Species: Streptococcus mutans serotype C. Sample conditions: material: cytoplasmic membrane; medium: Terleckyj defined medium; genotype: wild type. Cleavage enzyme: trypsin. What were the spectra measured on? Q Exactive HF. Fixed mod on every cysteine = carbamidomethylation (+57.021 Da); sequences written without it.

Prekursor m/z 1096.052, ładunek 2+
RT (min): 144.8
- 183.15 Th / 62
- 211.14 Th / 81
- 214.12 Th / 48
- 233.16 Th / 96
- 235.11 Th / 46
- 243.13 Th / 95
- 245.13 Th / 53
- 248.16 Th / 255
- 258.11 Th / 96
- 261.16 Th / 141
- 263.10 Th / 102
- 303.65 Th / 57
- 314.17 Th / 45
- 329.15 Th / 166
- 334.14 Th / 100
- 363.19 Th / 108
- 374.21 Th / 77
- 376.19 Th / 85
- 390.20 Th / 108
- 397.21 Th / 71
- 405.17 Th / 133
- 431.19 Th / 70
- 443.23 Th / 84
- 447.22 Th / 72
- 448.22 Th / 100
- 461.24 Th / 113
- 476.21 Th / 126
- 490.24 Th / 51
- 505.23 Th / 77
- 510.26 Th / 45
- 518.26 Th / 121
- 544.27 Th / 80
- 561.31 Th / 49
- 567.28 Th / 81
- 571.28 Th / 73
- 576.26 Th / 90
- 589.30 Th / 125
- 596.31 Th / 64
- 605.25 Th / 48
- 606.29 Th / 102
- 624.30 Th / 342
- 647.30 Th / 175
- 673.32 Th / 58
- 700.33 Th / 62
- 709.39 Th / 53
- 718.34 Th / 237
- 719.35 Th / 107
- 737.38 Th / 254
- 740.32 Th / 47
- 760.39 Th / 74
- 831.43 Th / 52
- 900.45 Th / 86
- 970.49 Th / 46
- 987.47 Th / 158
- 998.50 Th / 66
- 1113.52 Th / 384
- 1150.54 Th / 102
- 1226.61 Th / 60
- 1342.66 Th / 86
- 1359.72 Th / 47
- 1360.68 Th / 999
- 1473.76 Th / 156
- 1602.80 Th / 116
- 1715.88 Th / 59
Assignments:
183.15: int. IP-CO
211.14: int. IP
214.12: b3
233.16: int. FL-CO
235.11: int. DF-CO
243.13: int. LE
248.16: y2
258.11: int. AAD
261.16: int. FL
263.10: int. DF
329.15: b4
334.14: int. ADF
363.19: y3
374.21: int. PLY
376.19: int. DFL
390.20: int. FLE
405.17: int. AADF
447.22: int. ADFL
448.22: a5
461.24: int. PLYS
476.21: b5
505.23: int. DFLE
510.26: y4
567.28: y5
589.30: b6
606.29: y6-H2O
624.30: y6
700.33: b7-H2O
718.34: b7
737.38: y7
831.43: b8
900.45: y8
987.47: y9
1150.54: y10
1342.66: y12-H2O
1360.68: y12
1473.76: y13
1602.80: y14
1715.88: y15
Putative peptide: AAADFLEIPLYSYLGGFN(deam)TK
Estimated confidence: almost certain
Alternative assignments: n/a
Mods: deamidation on N18 | Monoisotopic mass: 2190.0885 Da | Cleavages seen: 15 of 19 | From protein: Enolase (eno, Q8DTS9) | Protein positions: 121-140 | Protein's organism: Streptococcus mutans | Observed mass: 2190.089 Da | Residues the ladder does not order: P9-L10, T19-K20